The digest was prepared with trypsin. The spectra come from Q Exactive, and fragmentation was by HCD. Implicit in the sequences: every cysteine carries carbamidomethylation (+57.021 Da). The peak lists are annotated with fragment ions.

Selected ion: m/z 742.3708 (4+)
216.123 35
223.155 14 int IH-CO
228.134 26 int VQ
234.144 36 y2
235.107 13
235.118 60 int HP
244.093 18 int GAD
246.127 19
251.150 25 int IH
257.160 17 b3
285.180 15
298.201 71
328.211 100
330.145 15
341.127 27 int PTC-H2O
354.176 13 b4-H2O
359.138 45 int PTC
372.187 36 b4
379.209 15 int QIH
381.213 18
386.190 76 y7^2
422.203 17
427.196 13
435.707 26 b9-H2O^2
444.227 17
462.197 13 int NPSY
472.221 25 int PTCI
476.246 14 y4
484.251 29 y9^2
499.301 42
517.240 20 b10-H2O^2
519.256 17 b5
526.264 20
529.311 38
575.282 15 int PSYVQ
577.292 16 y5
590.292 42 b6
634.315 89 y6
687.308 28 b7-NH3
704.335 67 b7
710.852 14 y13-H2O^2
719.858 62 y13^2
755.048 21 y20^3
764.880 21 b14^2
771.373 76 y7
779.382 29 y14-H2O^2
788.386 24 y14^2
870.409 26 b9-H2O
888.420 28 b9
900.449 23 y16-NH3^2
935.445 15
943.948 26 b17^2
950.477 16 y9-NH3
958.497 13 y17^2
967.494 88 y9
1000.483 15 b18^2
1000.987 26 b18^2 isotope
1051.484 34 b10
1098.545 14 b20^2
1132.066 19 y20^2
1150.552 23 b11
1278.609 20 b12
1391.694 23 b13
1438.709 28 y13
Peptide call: KGADFANPSYVQIHPTCIPVHGTNQSK
Certainty: 99%
Calculated mass: 2965.4505 Da
Share of listed intensity explained: 77%
Bonds covered: 18 of 26
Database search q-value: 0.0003
Precursor neutral mass: 2965.454 Da